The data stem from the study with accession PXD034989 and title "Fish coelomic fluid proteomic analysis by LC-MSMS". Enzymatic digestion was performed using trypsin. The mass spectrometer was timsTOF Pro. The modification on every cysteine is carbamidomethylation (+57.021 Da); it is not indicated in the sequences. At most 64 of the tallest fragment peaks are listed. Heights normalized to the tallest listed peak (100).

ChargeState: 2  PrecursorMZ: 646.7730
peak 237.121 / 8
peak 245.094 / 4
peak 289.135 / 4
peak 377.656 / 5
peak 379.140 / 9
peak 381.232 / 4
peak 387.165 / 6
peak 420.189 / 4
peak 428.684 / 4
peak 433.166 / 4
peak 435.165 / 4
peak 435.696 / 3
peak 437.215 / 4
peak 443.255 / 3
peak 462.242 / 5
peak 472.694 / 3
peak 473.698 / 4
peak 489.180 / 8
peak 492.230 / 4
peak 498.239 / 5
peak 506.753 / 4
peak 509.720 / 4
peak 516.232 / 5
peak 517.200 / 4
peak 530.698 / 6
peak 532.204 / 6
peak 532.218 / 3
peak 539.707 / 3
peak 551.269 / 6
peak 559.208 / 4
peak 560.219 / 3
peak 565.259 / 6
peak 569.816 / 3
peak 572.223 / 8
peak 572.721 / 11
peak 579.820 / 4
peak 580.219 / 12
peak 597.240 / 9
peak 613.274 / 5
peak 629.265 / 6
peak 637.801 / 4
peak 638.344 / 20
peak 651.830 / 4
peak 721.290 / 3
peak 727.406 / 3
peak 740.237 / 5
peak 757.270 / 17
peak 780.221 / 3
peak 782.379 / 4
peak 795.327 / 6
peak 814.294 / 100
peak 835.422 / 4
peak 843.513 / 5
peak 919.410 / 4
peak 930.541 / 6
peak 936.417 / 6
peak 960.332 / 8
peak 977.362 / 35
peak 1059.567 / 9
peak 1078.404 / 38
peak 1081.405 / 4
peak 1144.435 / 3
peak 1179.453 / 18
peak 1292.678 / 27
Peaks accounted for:
- 437.22: y3 +FDR
- 597.24: y4 +C
- 757.27: y5 +C
- 379.14: y5^2
- 814.29: y6 +G
- 977.36: y7 +Y
- 489.18: y7^2
- 1078.40: y8 +T
- 539.71: y8^2
- 1179.45: y9 +T
- 420.19: y3-NH3
- 580.22: y4-NH3
- 740.24: y5-NH3
- 960.33: y7-NH3
- 530.70: y8-H2O^2
Possible sequences:
1. LTTYGCCFDR, probability 99%
Mods: only the fixed ones
Calculated mass: 1291.5325 Da
Explained intensity: 51%
Cleavages seen: 7 of 9
Residues whose order the peaks leave open: F8-R10